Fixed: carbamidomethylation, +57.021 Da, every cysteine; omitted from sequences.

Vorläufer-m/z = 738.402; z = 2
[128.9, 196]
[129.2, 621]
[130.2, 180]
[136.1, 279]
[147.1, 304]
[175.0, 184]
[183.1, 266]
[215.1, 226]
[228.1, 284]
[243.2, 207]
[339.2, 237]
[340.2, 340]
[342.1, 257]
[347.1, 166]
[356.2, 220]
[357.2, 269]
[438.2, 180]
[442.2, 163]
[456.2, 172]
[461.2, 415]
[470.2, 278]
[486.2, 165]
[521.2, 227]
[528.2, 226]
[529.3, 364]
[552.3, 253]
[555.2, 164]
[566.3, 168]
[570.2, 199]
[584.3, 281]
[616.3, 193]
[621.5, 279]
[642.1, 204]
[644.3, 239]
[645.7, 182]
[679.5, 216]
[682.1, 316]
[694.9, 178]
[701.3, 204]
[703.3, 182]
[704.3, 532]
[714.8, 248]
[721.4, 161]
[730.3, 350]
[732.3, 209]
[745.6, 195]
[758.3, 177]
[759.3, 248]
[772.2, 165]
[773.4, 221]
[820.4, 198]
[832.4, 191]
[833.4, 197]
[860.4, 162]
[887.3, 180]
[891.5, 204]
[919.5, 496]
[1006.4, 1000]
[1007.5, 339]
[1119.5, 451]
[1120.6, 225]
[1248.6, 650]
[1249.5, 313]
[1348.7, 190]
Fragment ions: y1 (147.1), y3 (347.1), y4 (461.2), y6 (703.3), y7 (832.4), y8 (919.5), y9 (1006.4), y10 (1119.5), y11 (1248.6), b2 (228.1), b3 (357.2), b4 (470.2), b6 (644.3), b7 (773.4), y2-NH3 (243.2), b3-H2O (339.2), b3-NH3 (340.2), a4 (442.2), a5 (529.3), p-NH3^2+ (730.3), y9 isotope (1007.5), y10 isotope (1120.6), y11 isotope (1249.5)
Best hit: KVEISSELENSLK [confident]
Chemical formula: C63H110N16O24; Calculated monoisotopic mass: 1474.7879 Da; Bond coverage: 9 of 12; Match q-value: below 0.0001; Protein: DUF928 domain-containing protein (Tery_4586, Q10W12); Residues: 177-189; Organism: Trichodesmium erythraeum; Precursor neutral mass: 1474.789 Da; Residues the ladder does not order: K1-V2, L8-E9, S11-L12

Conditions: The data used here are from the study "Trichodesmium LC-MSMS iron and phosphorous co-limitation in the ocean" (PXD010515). The specimen is from Trichodesmium erythraeum IMS101. Conditions of this sample: strain: IMS101. Proteins were cut into peptides with trypsin. Mass spectrometer used: Orbitrap Fusion. The fragment scans are low resolution (about ±0.5 m/z).